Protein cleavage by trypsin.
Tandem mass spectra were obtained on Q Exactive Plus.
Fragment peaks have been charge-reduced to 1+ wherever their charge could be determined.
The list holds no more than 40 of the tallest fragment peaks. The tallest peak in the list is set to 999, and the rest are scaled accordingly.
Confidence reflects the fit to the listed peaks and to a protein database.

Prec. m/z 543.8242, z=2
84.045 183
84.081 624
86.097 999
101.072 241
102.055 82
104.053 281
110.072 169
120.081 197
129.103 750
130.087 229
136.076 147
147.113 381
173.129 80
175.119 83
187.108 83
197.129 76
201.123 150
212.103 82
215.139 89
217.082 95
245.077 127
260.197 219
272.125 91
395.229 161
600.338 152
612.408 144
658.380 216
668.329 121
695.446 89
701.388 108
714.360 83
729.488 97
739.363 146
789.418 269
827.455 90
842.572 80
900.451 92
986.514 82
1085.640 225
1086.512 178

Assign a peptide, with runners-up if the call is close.
DELKEVLIK
Certainty: very high

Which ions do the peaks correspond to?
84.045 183 Imm-E-H2O
84.081 624 Imm-K-NH3
86.097 999 Imm-L/I
101.072 241 n/a
102.055 82 Imm-E
104.053 281 n/a
110.072 169 n/a
120.081 197 n/a
129.103 750 y1-H2O
130.087 229 y1-NH3
136.076 147 n/a
147.113 381 y1
173.129 80 n/a
175.119 83 n/a
187.108 83 n/a
197.129 76 n/a
201.123 150 n/a
212.103 82 n/a
215.139 89 n/a
217.082 95 a2
245.077 127 b2
260.197 219 y2
272.125 91 n/a
395.229 161 n/a
600.338 152 n/a
612.408 144 n/a
658.380 216 n/a
668.329 121 n/a
695.446 89 n/a
701.388 108 n/a
714.360 83 n/a
729.488 97 y6
739.363 146 n/a
789.418 269 n/a
827.455 90 b7
842.572 80 y7
900.451 92 n/a
986.514 82 n/a
1085.640 225 n/a
1086.512 178 n/a

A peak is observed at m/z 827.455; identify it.
m/z 827.455 corresponds to b7, i.e. the first 7 residues (DELKEVL), charge 1+.